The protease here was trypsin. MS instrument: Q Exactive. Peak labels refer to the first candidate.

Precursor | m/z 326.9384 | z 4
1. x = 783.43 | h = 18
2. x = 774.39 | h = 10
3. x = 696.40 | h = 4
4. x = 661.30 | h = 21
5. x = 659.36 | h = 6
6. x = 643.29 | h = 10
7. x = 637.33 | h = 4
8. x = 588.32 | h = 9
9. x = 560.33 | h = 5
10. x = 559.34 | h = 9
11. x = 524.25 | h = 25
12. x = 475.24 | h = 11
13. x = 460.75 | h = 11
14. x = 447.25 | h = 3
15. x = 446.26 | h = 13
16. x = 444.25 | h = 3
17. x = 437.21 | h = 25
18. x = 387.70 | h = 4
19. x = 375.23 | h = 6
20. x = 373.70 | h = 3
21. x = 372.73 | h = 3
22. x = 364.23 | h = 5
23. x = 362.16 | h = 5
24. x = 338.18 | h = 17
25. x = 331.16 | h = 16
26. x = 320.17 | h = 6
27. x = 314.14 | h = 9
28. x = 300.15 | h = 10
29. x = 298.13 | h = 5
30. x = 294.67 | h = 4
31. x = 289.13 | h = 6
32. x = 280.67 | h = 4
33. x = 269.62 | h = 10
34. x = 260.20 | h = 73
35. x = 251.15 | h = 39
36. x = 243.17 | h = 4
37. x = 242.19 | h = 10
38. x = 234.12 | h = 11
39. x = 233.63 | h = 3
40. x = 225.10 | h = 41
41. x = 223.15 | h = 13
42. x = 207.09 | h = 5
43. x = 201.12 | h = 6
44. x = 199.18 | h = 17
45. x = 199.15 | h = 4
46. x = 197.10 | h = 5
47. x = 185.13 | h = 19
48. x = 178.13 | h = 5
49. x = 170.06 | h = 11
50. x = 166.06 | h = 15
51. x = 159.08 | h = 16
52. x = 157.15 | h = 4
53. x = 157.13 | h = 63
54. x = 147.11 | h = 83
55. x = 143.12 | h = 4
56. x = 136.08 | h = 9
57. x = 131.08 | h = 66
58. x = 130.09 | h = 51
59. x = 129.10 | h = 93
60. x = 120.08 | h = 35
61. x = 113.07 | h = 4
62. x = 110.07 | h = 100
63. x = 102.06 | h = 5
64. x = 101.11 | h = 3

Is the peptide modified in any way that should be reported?
No, none.

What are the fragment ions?
101.11: imm. K
110.07: imm. H
129.10: y(1)-H2O
130.09: y(1)-NH3
131.08: a(2)
147.11: y(1)
157.13: internal AL-CO
159.08: b(2)
185.13: internal AL
197.10: internal HS-CO
207.09: internal HS-H2O
223.15: internal LH-CO
225.10: internal HS
242.19: y(2)-H2O
243.17: y(2)-NH3
251.15: internal LH
260.20: y(2)
300.15: internal LAD
320.17: internal LHS-H2O
338.18: internal LHS
362.16: internal HSH
364.23: internal LLH
373.70: b(7)²⁺
375.23: y(3)
437.21: internal HLAD
446.26: y(4)
460.75: y(8)²⁺
475.24: internal LHSH
559.34: y(5)
696.40: y(6)
783.43: y(7)

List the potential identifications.
SALLHSHLADLK
How sure: 99%
Other candidates: nothing close

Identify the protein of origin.
Neuronal-specific septin-3 (NCU02464, Q7RW14), residues 264 to 275.

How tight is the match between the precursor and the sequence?
The calculated value is m/z 326.9385, and the resulting error is -0.3 ppm.

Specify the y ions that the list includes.
y1, y2, y3, y4, y5, y6, y7 and y8.